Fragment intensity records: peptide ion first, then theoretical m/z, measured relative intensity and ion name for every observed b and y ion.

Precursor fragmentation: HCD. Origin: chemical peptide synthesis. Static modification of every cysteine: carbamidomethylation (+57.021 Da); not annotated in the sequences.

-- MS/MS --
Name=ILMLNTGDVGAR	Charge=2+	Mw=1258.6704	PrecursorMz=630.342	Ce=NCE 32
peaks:
[175.119,6] [y1]
[227.175,100] [b2]
[303.178,8] [y3]
[358.216,25] [b3]
[402.246,35] [y4]
[451.738,1] [y9 2+]
[471.300,2] [b4]
[517.273,5] [y5]
[574.294,24] [y6]
[675.342,26] [y7]
[789.385,69] [y8]
[902.469,46] [y9]
[1033.510,55] [y10]
[1146.594,6] [y11]

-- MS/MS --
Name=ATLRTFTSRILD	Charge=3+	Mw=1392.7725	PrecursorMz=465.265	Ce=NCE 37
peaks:
[134.045,14] [y1]
[173.092,20] [b2]
[247.129,10] [y2]
[442.277,8] [b4]
[516.314,9] [y4]
[517.791,35] [b9 2+]
[543.325,9] [b5]
[554.809,14] [y9 2+]
[574.333,4] [b10 2+]
[603.346,43] [y5]
[611.351,100] [y10 2+]
[661.875,64] [y11 2+]
[690.393,7] [b6]
[704.394,35] [y6]
[851.462,10] [y7]
[952.510,17] [y8]

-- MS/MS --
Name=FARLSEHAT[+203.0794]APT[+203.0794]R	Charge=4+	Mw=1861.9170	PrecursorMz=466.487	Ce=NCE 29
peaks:
[175.119,5] [y1]
[219.113,1] [b2]
[352.690,2] [b6 2+]
[375.214,4] [b3]
[421.219,100] [b7 2+]
[456.738,61] [b8 2+]
[479.246,1] [y2]
[575.330,2] [b5]
[576.299,44] [y3]
[647.336,21] [y4]
[704.373,51] [b6]
[841.432,11] [b7]

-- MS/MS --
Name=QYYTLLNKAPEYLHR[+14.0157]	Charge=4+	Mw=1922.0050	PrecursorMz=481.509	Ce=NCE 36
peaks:
[163.600,7] [y2 2+]
[189.135,30] [y1]
[220.142,3] [y3 2+]
[292.129,3] [b2]
[301.674,4] [y4 2+]
[326.194,35] [y2]
[414.722,28] [y6 2+]
[439.278,26] [y3]
[450.240,4] [y7 2+]
[455.193,2] [b3]
[514.288,6] [y8 2+]
[556.240,1] [b4]
[571.309,5] [y9 2+]
[602.341,31] [y4]
[627.851,6] [y10 2+]
[684.393,3] [y11 2+]
[731.383,18] [y5]
[734.917,2] [y12 2+]
[828.436,100] [y6]
[899.473,33] [y7]
[1027.568,6] [y8]
[1141.611,3] [y9]

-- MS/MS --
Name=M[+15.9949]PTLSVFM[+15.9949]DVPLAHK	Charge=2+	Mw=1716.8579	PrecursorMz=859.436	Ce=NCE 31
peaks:
[147.113,23] [y1]
[245.095,50] [b2]
[284.172,36] [y2]
[346.143,19] [b3]
[355.209,13] [y3]
[459.227,12] [b4]
[468.293,13] [y4]
[546.259,12] [b5]
[565.346,100] [y5]
[630.326,5] [y11 2+]
[645.328,7] [b6]
[664.414,34] [y6]
[779.441,13] [y7]
[792.396,7] [b7]
[926.476,23] [y8]
[1054.458,6] [b9]
[1073.545,42] [y9]
[1153.527,12] [b10]
[1172.613,20] [y10]
[1259.645,40] [y11]
[1372.729,14] [y12]

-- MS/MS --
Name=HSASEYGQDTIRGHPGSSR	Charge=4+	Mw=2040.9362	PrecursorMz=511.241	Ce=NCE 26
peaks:
[136.073,19] [imm(Y)]
[175.119,1] [y1]
[225.098,13] [b2]
[252.132,100] [y5 2+]
[296.135,1] [b3]
[338.140,2] [b6 2+]
[349.183,4] [y3]
[356.528,8] [y10 3+]
[366.651,4] [b7 2+]
[394.871,1] [y11 3+]
[406.204,11] [y4]
[427.223,1] [y8 2+]
[437.557,6] [y12 3+]
[456.564,14] [y13 3+]
[483.765,4] [y9 2+]
[503.257,29] [y5]
[510.918,71] [y14 3+]
[512.210,26] [b5]
[513.903,10] [b14 3+]
[534.289,16] [y10 2+]
[553.933,2] [y15 3+]
[582.943,9] [y16 3+]
[591.802,46] [y11 2+]
[606.622,12] [y17 3+]
[635.633,17] [y18 3+]
[655.832,16] [y12 2+]
[673.310,1] [b12 2+]
[675.273,9] [b6]
[684.342,37] [y13 2+]
[701.821,6] [b13 2+]
[732.295,6] [b7]
[765.874,11] [y14 2+]
[770.350,44] [b14 2+]
[830.395,3] [y15 2+]
[873.911,7] [y16 2+]
[975.380,2] [b9]

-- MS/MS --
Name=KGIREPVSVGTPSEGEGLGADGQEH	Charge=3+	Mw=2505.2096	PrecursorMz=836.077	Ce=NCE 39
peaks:
[156.077,100] [y1]
[186.124,3] [b2]
[285.119,21] [y2]
[292.679,4] [b5 2+]
[299.208,2] [b3]
[341.206,6] [b6 2+]
[390.740,6] [b7 2+]
[413.178,4] [y3]
[434.256,8] [b8 2+]
[455.309,10] [b4]
[470.199,41] [y4]
[483.790,3] [b9 2+]
[512.301,5] [b10 2+]
[584.352,14] [b5]
[585.226,46] [y5]
[656.263,13] [y6]
[681.404,3] [b6]
[713.285,35] [y7]
[780.473,9] [b7]
[826.369,6] [y8]
[867.505,13] [b8]
[883.390,14] [y9]
[913.414,4] [y19 2+]
[966.573,7] [b9]
[1023.595,13] [b10]
[1069.454,6] [y11]
[1124.642,8] [b11]
[1285.529,4] [y13]

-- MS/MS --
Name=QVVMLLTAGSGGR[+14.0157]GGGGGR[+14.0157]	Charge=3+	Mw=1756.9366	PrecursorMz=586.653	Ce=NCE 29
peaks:
[189.135,2] [y1]
[228.134,19] [b2]
[327.203,11] [b3]
[423.220,2] [y10 2+]
[451.731,17] [y11 2+]
[458.243,5] [b4]
[474.242,2] [y6]
[487.250,22] [y12 2+]
[537.774,73] [y13 2+]
[571.327,2] [b5]
[594.316,92] [y14 2+]
[650.858,52] [y15 2+]
[671.369,1] [b14 2+]
[716.378,65] [y16 2+]
[765.912,100] [y17 2+]
[815.446,5] [y18 2+]

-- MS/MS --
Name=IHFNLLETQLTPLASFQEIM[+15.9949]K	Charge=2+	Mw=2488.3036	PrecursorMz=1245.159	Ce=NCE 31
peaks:
[251.150,89] [b2]
[294.148,38] [y2]
[398.219,69] [b3]
[407.232,11] [y3]
[512.262,58] [b4]
[625.346,97] [b5]
[664.333,13] [y5]
[738.430,59] [b6]
[811.402,12] [y6]
[867.472,57] [b7]
[898.434,17] [y7]
[968.520,11] [b8]
[1096.579,40] [b9]
[1179.608,100] [y10]
[1209.663,60] [b10]
[1280.656,42] [y11]
[1310.710,39] [b11]
[1393.740,12] [y12]
[1591.884,11] [b14]
[1622.846,12] [y14]
[1751.888,27] [y15]

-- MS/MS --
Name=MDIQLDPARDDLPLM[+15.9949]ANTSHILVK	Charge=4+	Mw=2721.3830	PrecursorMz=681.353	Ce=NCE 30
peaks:
[147.113,27] [y1]
[246.181,11] [y2]
[247.075,100] [b2]
[359.265,11] [y3]
[360.159,23] [b3]
[472.349,4] [y4]
[488.217,13] [b4]
[491.788,12] [y9 2+]
[565.305,25] [y10 2+]
[601.301,6] [b5]
[609.408,5] [y5]
[635.790,4] [b11 2+]
[669.695,37] [y18 3+]
[670.374,68] [y12 2+]
[692.332,6] [b12 2+]
[696.440,17] [y6]
[708.037,17] [y19 3+]
[745.732,31] [y20 3+]
[788.418,30] [y21 3+]
[797.488,24] [y7]
[826.112,6] [y22 3+]
[864.455,7] [y23 3+]
[982.568,50] [y9]
[1004.038,40] [y18 2+]
[1061.552,17] [y19 2+]
[1118.094,7] [y20 2+]
[1129.603,23] [y10]
[1383.657,5] [b12]

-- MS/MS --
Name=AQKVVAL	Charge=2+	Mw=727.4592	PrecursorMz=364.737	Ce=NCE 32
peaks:
[132.102,100] [y1]
[200.103,38] [b2]
[203.139,41] [y2]
[214.137,2] [b4 2+]
[302.207,3] [y3]
[328.198,17] [b3]
[427.266,58] [b4]
[526.335,26] [b5]
[529.371,22] [y5]
[597.372,9] [b6]
[657.429,2] [y6]

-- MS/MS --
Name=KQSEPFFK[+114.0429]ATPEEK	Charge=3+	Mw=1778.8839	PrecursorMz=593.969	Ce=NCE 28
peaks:
[147.113,11] [y1]
[257.161,5] [b2]
[276.155,25] [y2]
[285.648,4] [b5 2+]
[344.193,3] [b3]
[359.182,1] [b6 2+]
[405.198,4] [y3]
[432.716,2] [b7 2+]
[458.740,31] [y7 2+]
[473.235,42] [b4]
[502.251,84] [y4]
[532.275,41] [y8 2+]
[553.785,18] [b8 2+]
[570.288,17] [b5]
[589.304,7] [b9 2+]
[603.298,52] [y5]
[605.809,3] [y9 2+]
[639.828,10] [b10 2+]
[654.335,35] [y10 2+]
[674.336,100] [y6]
[688.354,1] [b11 2+]
[717.357,56] [b6]
[752.875,5] [b12 2+]
[762.372,4] [y12 2+]
[817.396,8] [b13 2+]
[826.402,4] [y13 2+]
[864.425,37] [b7]
[916.473,30] [y7]
[1063.542,13] [y8]
[1106.563,2] [b8]
[1210.610,1] [y9]
[1278.648,2] [b10]
[1307.663,3] [y10]